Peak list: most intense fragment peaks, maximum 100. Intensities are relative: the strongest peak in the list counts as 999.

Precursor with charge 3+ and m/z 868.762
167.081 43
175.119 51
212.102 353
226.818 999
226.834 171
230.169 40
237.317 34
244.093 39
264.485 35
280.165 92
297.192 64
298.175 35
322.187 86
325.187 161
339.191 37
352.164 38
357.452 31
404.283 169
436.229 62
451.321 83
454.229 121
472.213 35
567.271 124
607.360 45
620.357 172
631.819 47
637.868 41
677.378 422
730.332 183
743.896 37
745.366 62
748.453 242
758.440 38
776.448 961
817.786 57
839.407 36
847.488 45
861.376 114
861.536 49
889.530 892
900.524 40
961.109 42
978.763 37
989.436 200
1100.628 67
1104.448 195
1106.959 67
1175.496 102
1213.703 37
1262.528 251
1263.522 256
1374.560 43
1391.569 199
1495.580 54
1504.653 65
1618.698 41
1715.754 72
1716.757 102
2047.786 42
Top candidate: [+304.2071]-VTDGVLPNIESADQMYMNFR - 99%
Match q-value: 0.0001
Observed mass: 2603.264 Da
Marked peaks: 776.448 b5 | 889.530 b6 | 677.378 b4 | 212.102 internal PN | 1263.522 y10 isotope | 1262.528 y10 | 748.453 a5 | 989.436 y7 | 1391.569 y11 | 730.332 y5 | 620.357 b3 | 404.283 b1 | 325.187 internal LPN | 567.271 y4 | 454.229 internal PNIE | 861.376 y6 | 1716.757 y14 isotope | 1175.496 y9 | 322.187 y2 | 1715.754 y14 | 1100.628 b8 | 1504.653 y12 | 436.229 y3 | 175.119 y1 | 861.536 a6 | 1618.698 y13 | 244.093 internal DQ | 758.440 b5-18 | 1213.703 b9

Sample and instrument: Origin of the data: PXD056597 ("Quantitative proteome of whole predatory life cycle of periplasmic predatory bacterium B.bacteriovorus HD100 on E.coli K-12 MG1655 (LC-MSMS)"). The sample was sourced from Bdellovibrio bacteriovorus HD100. Sample conditions: strain: HD100 and K-12 MG1655; material: cell pellet; genotype: wild type; medium: Ca/HEPES buffer. The digestion used trypsin. Acquisition was done on Orbitrap Fusion Lumos.